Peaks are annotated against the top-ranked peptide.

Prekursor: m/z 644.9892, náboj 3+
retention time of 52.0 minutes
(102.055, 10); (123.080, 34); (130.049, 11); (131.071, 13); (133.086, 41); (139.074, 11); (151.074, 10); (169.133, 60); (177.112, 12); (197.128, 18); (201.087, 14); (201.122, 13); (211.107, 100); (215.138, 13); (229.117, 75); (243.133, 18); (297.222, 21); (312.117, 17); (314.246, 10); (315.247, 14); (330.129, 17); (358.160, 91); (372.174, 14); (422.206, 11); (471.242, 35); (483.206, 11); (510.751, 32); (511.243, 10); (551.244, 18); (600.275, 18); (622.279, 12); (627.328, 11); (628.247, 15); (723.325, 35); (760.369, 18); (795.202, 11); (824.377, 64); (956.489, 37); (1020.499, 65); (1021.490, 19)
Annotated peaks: y(4) at 422.206; y(5) at 551.244; y(6) at 622.279; y(7) at 723.325; y(8) at 824.377; y(10) at 1020.499; y(10)^2+ at 510.751; b(1) at 130.049; b(2) at 229.117; b(3) at 358.160; b(4) at 471.242; b(5) at 600.275; b(2)-H2O at 211.107; a(1) at 102.055; a(2) at 201.122; int(PV-CO) at 169.133; int(PV) at 197.128; int(EA) at 201.087; int(EL-CO) at 215.138; int(EL) at 243.133; int(EEA-H2O) at 312.117; int(EEA) at 330.129; int(ELE) at 372.174
Proposed sequence: (+42.01)-SVELEEALPVTTAEGM(+15.99)AK (0.99)
PTMs: acetylation on the N-terminus and oxidation on M16 | Formula: C82H137N19O32S | Matched intensity: 72% | Backbone bonds with an ion: 11 of 17 | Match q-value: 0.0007 | Organism: Homo sapiens | Precursor neutral mass: 1931.946 Da | Residues whose order the peaks leave open: E6-L8, P9-V10, G15-K18

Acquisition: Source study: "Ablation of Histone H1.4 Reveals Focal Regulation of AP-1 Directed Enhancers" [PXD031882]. Species of origin: Homo sapiens. Experimental condition: material: cells; extract: acid-soluble proteins (perchloric acid); strain: UL3 (osteosarcoma); genotype: wild type (parental). The protease here was trypsin. Data were collected with HCD fragmentation on Q Exactive.